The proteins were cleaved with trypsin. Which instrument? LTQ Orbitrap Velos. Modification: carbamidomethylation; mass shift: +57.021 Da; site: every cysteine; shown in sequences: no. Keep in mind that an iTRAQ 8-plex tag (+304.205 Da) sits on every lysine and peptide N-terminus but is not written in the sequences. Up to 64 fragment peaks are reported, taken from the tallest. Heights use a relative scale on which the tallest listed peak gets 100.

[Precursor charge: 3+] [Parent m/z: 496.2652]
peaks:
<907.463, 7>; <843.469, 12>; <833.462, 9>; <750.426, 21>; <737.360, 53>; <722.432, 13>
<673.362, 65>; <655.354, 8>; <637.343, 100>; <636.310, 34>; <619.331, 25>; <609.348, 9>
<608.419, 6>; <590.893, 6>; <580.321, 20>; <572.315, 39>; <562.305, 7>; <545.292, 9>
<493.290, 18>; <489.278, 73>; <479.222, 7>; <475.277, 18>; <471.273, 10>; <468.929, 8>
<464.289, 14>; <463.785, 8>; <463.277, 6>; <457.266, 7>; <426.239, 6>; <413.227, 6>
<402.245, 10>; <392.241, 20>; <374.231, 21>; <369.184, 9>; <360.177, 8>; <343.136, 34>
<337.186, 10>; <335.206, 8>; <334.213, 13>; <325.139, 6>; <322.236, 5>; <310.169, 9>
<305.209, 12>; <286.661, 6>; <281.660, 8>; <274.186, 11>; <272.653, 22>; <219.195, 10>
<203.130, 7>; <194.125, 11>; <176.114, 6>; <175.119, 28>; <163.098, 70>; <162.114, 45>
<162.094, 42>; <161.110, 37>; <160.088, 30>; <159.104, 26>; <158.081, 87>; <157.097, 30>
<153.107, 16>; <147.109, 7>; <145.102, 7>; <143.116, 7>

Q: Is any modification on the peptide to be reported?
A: Yes - oxidation on M7.

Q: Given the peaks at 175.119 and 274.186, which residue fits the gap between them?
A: Observed difference: 99.067. Matching residue: valine (V). Residue mass: 99.068.

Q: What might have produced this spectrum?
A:
1. STSGLTM[Oxidation]SQVR 0.99

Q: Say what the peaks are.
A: y1 = 175.119; y2 = 274.186; intact tag = 305.209; y6-CH4SO++ = 337.186; y6-H2O++ = 360.177; y6++ = 369.184; b1 = 392.241; y3 = 402.245; b2-H2O = 475.277; y4 = 489.278; b2 = 493.290; y5-CH4SO = 572.315; b3 = 580.321; a4 = 609.348; b4-H2O = 619.331; y5 = 636.310; b4 = 637.343; y6-CH4SO = 673.362; a5 = 722.432; y6 = 737.360; b5 = 750.426; b6-H2O = 833.462; y8-CH4SO = 843.469; y8 = 907.463

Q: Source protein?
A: Uncharacterized protein (PHATRDRAFT_34564, B7FV71), residues 54 to 64.